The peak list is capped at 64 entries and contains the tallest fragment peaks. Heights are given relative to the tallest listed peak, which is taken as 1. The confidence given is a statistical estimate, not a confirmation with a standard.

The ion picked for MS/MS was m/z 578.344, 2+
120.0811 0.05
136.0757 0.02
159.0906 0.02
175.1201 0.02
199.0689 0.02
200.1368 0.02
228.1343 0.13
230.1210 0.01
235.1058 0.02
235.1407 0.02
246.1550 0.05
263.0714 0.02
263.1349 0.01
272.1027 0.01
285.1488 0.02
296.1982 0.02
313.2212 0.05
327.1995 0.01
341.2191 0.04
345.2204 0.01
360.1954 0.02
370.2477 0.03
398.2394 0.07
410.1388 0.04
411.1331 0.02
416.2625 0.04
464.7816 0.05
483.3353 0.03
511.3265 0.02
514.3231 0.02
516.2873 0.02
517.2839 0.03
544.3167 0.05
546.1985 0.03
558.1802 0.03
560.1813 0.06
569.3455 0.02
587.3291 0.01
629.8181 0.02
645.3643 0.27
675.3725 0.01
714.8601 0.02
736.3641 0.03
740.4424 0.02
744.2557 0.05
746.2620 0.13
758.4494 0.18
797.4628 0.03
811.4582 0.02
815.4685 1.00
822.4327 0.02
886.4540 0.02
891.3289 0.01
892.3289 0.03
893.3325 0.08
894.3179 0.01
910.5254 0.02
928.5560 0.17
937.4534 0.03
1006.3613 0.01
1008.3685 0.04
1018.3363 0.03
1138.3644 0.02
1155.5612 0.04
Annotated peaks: 175.1201 y1 +R, 246.1550 y2 +A, 345.2204 y3 +V, 416.2625 y4 +A, 544.3167 y5 +Q, 645.3643 y6 +T, 758.4494 y7 +L, 815.4685 y8 +G, 928.5560 y9 +I, 464.7816 y9++, 514.3231 y10++ +V, 228.1343 b3 +AGV, 341.2191 b4 +I, 398.2394 b5 +G, 511.3265 b6 +L, 740.4424 b8 +TQ, 811.4582 b9 +A, 910.5254 b10 +V, 797.4628 y8-H2O, 200.1368 a3, 313.2212 a4, 569.3455 parent-H2O++, 327.1995 int GVIG
Proposed sequence: AGVIGLTQAVAR
ID confidence: very high
Modified residues: none; Chemical formula: C50H90N16O15; Theoretical neutral mass: 1154.6772 Da; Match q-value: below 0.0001

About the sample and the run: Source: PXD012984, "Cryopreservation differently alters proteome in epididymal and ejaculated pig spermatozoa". In terms of species, the sample is from Sus scrofa domesticus. Sample details: material: spermatozoa. Digestion: trypsin. The instrument used was TripleTOF 5600.